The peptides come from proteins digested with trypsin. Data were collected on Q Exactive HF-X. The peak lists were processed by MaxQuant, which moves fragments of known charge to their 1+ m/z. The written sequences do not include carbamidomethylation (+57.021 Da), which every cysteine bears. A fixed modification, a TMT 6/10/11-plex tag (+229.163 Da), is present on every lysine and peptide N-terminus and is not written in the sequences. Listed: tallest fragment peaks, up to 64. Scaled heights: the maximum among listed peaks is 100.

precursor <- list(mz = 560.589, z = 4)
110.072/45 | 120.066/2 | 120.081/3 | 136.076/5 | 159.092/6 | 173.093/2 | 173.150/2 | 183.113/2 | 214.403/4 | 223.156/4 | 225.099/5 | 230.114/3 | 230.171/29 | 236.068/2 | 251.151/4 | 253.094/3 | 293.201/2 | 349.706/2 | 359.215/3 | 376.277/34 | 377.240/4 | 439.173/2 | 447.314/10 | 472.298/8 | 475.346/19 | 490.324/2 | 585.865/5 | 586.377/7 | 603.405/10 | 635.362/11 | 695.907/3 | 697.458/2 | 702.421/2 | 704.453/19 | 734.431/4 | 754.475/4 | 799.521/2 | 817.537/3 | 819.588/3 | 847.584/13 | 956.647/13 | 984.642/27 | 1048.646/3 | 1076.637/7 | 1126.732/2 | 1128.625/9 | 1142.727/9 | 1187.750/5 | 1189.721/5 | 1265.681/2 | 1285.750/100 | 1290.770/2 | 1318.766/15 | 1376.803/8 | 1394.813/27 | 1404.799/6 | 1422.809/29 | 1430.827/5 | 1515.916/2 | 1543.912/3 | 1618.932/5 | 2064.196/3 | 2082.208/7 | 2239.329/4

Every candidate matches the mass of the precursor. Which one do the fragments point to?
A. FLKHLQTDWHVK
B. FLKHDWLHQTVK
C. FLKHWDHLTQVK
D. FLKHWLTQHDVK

Candidate C. Per candidate, the matched b and y ions number 6 for A, 8 for B, 12 for C and 7 for D.

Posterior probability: 0.99
Peak annotations:
110.072	Imm-H
120.081	Imm-F
159.092	Imm-W
223.156	int. HL-CO
225.099	int. DH-CO
230.114	int. TQ
230.171	intact tag
251.151	int. HL
253.094	int. DH
376.277	y1
377.240	b1
439.173	int. HWD
475.346	y2
490.324	b2
585.865	b5++
586.377	y3-NH3
603.405	y3
704.453	y4
799.521	y5-H2O
817.537	y5
819.588	a3
847.584	b3
956.647	a4
984.642	b4
1285.750	b6
1394.813	a7
1404.799	b7-H2O
1422.809	b7
1618.932	b9-H2O
2239.329	precursor